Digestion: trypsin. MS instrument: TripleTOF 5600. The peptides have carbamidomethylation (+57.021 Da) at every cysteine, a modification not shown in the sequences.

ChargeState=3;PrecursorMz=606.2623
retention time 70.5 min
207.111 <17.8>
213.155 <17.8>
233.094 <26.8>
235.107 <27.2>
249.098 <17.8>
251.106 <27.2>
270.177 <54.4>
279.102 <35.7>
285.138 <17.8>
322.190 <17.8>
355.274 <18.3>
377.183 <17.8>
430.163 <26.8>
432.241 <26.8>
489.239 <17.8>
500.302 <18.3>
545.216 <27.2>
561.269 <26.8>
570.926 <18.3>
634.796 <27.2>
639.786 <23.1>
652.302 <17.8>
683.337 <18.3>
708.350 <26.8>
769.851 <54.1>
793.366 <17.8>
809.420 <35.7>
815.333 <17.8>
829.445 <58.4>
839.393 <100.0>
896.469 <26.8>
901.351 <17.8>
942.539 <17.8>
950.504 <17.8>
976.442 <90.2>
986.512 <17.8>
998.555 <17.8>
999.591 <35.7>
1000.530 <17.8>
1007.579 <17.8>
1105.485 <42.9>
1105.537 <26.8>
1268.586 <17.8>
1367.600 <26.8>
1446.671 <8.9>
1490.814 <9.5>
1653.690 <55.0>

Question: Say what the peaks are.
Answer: 432.241 y3 +WAR, 561.269 y4 +E, 708.350 y5 +F, 839.393 y6 +M, 976.442 y7 +H, 1105.485 y8 +E, 1367.600 y10 +VY, 769.851 y12++ +GN, 1653.690 y13 +D, 279.102 b2 +YD, 251.106 a2, 377.183 NVY internal, 545.216 EHMF internal

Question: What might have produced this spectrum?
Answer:
1) YDGNVYEHMFEWAR, 99%

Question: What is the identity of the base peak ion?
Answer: That peak, m/z 839.393, is y6: the last 6 residues (MFEWAR), charge 1+.

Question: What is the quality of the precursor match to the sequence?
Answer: The calculated m/z is 606.2631, so the error is -1.3 ppm.

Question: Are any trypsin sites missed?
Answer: Missed cleavages: none.